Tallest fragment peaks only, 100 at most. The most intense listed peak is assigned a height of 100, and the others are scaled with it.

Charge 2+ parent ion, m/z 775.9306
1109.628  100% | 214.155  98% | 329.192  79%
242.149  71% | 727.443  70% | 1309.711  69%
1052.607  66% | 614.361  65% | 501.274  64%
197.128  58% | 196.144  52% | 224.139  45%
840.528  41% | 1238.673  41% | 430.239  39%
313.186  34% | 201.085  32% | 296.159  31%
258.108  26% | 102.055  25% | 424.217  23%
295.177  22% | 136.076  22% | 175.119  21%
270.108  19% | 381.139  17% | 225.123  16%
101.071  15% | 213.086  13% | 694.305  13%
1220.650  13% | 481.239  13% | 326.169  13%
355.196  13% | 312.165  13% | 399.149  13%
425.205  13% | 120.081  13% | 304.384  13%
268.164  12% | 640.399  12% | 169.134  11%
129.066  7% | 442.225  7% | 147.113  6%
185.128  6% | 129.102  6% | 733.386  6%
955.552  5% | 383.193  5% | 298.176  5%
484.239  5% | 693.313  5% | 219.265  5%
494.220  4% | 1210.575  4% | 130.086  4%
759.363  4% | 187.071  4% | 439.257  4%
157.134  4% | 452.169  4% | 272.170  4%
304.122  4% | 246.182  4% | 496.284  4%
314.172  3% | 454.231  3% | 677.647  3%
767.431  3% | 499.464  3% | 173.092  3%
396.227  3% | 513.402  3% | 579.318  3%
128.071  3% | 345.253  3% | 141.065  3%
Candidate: QLAEGPEIVIATPGR (prob. 95%)
PTMs: none
Calculated monoisotopic mass: 1549.8464 Da
Mass error: +0.2 ppm
Measured neutral mass: 1549.847 Da
Residues the ladder does not order: Q1-L2, E7-V9, P13-G14
Ions assigned: a1 at 101.071 | imm(E) at 102.055 | int. LA-28 at 157.134 | int. AT at 173.092 | y1 at 175.119 | int. LA at 185.128 | int. EG at 187.071 | int. AE at 201.085 | a2 at 214.155 | b2-18 at 224.139 | b2-17 at 225.123 | b2 at 242.149 | int. AEG at 258.108 | b3-18 at 295.177 | b3-17 at 296.159 | y3-17 at 312.165 | b3 at 313.186 | int. LAE at 314.172 | y3 at 329.192 | b4-18 at 424.217 | b4-17 at 425.205 | y4 at 430.239 | int. PEIV at 439.257 | b4 at 442.225 | b5-18 at 481.239 | y5 at 501.274 | y6 at 614.361 | y9 at 955.552 | y10 at 1052.607 | y11 at 1109.628 | y12-18 at 1220.650 | y12 at 1238.673 | y13 at 1309.711

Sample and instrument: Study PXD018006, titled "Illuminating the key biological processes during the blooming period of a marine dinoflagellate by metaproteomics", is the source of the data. The sample was sourced from Prorocentrum donghaiense. Protein digestion was performed with trypsin. Acquisition: HCD on Q Exactive HF.